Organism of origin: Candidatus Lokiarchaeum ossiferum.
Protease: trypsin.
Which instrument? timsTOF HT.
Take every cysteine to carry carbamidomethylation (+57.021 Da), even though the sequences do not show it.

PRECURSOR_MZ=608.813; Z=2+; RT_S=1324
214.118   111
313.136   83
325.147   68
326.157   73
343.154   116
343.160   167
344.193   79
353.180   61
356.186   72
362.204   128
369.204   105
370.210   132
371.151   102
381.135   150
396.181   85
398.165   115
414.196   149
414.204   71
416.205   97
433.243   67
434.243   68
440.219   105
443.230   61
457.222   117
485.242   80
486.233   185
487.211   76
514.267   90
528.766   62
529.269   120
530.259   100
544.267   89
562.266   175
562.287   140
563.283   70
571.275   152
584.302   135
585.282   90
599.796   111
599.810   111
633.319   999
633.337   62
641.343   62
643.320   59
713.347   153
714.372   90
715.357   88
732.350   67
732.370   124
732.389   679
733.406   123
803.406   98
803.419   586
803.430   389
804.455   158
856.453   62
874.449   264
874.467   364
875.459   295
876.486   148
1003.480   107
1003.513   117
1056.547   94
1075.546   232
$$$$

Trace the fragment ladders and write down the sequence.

Precursor m/z 608.813 at 2+ works out to 1215.611 Da neutral mass.

y ladder as read from the C-terminus, with water plus a proton (19.018) as the base:
y? 362.204: +343.186 = a gap (residues unknown)
y? 433.243: +71.039 = A
y? 562.287: +129.044 = E
y? 633.319: +71.032 = A
y? 732.389: +99.070 = V
y? 803.430: +71.041 = A
y? 874.467: +71.037 = A
y? 1003.513: +129.046 = E
MH+ - last y ion: 213.11 = perhaps G + R, or N + V (order unknown)

b-ion ladder, read starting at the N-terminus, from a single proton (1.007):
b? 214.118: +213.111 = perhaps G + R, or N + V (order unknown)
b? 343.160: +129.042 = E
b? 414.196: +71.036 = A
b? 485.242: +71.046 = A
b? 584.302: +99.060 = V

The steps fix [213.111 Da]EAAVAEA[343.186 Da], where a mass stands for residues that they leave open.

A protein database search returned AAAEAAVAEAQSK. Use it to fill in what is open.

The gap of 213.111 is AAA, calculated 213.111.
The gap of 343.186 is QSK, calculated 343.186.
Whole peptide: calculated 1215.610 Da, measured 1215.611.

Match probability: 99%
Explained peaks:
214.118	b3
325.147	b4-H2O
343.160	b4
344.193	y3-H2O
362.204	y3
396.181	b5-H2O
414.196	b5
433.243	y4
485.242	b6
528.766	y11-H2O++
529.269	y11-NH3++
544.267	y5-H2O
562.287	y5
584.302	b7
599.810	precursor-H2O++
633.319	y6
714.372	y7-H2O
715.357	y7-NH3
732.389	y7
803.430	y8
856.453	y9-H2O
874.467	y9
1003.513	y10
1056.547	y11-H2O